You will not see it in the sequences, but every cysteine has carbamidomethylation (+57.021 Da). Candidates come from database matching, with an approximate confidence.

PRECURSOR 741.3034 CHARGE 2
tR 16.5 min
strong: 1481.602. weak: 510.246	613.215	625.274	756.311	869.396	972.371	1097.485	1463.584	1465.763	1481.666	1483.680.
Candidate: HSCNNIMDGFMR
Match confidence: fairly high
Mods: only the fixed ones
Monoisotopic mass: 1480.6010 Da
Explained intensity: 84%
Bond coverage: 5 of 11
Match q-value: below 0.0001
Source protein: Glycosyl transferase family 2 (Amuc_1581, B2ULL4)
Species: Akkermansia muciniphila
Measured neutral mass: 1480.592 Da
Order not fixed by the main ion series: H1-C3, G9-R12
Labelled peaks: 510.246 is y4, 625.274 is y5 +D, 756.311 is y6 +M, 869.396 is y7 +I, 1097.485 is y9 +NN, 613.215 is b5, 972.371 is b8 +IMD, 1481.602 is precursor

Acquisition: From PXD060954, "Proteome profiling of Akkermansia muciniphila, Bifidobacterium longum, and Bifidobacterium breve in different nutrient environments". The sample was sourced from Akkermansia muciniphila ATCC BAA-835. Cell pellets lysed in 8 M urea, reduced, FASP alkylation and trypsin digestion, C18 ZipTip desalting; nanoElute C18 (25 cm Aurora) separation on a timsTOF Pro in positive DDA-PASEF mode; spectral counting (NSAF) quantification. Conditions of this sample: strain: ATCC BAA-835; treatment: monoculture; medium: BHI base medium; material: cell pellet; time: 24 h. Proteins were subjected to digestion with trypsin. For these measurements the instrument was timsTOF Pro.